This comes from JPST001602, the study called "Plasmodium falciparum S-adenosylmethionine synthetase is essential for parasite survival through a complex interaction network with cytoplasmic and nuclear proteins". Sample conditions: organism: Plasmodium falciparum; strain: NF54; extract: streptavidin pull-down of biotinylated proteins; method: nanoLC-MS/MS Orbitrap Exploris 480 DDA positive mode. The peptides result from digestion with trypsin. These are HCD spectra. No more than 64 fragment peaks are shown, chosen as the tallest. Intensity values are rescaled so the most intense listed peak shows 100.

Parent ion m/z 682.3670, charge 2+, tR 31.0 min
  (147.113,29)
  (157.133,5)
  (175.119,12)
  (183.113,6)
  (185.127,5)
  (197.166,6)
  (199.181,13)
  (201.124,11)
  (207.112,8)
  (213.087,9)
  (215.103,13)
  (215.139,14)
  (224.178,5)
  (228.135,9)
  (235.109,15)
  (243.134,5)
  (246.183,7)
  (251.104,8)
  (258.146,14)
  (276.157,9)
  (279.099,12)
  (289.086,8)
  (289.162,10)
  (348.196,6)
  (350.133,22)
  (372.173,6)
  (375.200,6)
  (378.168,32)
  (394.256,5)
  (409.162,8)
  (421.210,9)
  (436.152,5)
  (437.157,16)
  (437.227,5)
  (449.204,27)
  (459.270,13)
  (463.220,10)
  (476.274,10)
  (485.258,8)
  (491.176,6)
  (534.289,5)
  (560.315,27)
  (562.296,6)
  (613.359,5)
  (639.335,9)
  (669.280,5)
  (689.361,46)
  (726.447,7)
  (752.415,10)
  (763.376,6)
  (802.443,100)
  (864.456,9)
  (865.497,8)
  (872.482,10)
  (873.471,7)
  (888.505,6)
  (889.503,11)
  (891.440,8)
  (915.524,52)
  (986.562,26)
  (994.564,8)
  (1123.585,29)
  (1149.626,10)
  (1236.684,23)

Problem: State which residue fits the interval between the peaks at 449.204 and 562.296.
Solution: The gap equals 113.092 and corresponds to leucine or isoleucine (L/I), which has a residue mass of 113.084.

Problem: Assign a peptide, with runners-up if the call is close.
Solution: VDYAIIETGIGGR (very strong)

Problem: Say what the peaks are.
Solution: {"y8": 802.443, "y9": 915.524, "y7": 689.361, "b3": 378.168, "b4": 449.204, "y6": 560.315, "y10": 986.562, "internal DYA": 350.133, "internal YA": 235.109, "internal IE-CO": 215.139, "b2": 215.103, "y5": 459.270, "internal DY": 279.099, "y1": 175.119, "y11": 1149.626, "y3": 289.162, "internal DYAI": 463.220, "a4": 421.210, "internal GIG": 228.135, "internal YA-CO": 207.112, "internal DY-CO": 251.104, "b5": 562.296, "internal AI": 185.127, "a5": 534.289, "internal IE": 243.134, "internal AI-CO": 157.133}
Probable second peptide in the scan: KLEEILYSIEK (2+, m/z 682.89): y1 147.113, y2 276.157, y4 476.274, b5 613.359, y5 639.335, y6 752.415, b7 889.503, y9 1123.585